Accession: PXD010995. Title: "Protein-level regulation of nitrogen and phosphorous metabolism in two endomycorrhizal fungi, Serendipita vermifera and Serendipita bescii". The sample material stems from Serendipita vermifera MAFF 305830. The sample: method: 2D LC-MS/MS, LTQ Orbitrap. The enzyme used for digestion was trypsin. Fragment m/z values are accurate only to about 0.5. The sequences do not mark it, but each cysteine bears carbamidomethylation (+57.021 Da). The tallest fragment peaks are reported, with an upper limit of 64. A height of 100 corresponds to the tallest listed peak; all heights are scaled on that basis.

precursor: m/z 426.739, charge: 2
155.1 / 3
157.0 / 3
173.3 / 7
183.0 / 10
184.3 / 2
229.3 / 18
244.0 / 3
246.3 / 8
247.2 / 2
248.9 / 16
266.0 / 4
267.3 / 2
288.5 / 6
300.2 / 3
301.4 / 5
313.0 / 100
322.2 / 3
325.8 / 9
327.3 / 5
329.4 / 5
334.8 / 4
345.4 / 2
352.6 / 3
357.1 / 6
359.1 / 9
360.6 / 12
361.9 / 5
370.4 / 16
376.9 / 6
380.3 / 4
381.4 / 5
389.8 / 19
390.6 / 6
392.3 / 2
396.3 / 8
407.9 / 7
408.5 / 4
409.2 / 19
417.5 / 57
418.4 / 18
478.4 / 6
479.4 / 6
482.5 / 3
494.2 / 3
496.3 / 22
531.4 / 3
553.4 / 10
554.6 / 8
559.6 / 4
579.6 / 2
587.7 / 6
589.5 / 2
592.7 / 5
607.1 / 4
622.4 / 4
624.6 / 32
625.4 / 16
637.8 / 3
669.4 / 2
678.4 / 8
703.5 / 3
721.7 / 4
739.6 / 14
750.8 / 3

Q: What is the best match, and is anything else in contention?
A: IDAGHLAR
Estimated confidence: confident

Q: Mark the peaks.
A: 229.3 [b2+], 246.3 [y2+], 248.9 [y4++], 300.2 [b3+], 313.0 [y6++], 370.4 [y7++], 417.5 [p-H2O++], 479.4 [y4-NH3+], 494.2 [b5+], 496.3 [y4+], 553.4 [y5+], 624.6 [y6+], 625.4 [y6+ isotope], 678.4 [b7+], 739.6 [y7+]

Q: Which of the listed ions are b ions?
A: b2, b3, b5 and b7.

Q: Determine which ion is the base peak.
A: The annotation at m/z 313.0 is y6++, which stands for the last 6 residues (AGHLAR), charge 2+.

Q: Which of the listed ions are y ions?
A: y2, y4, y5, y6 and y7.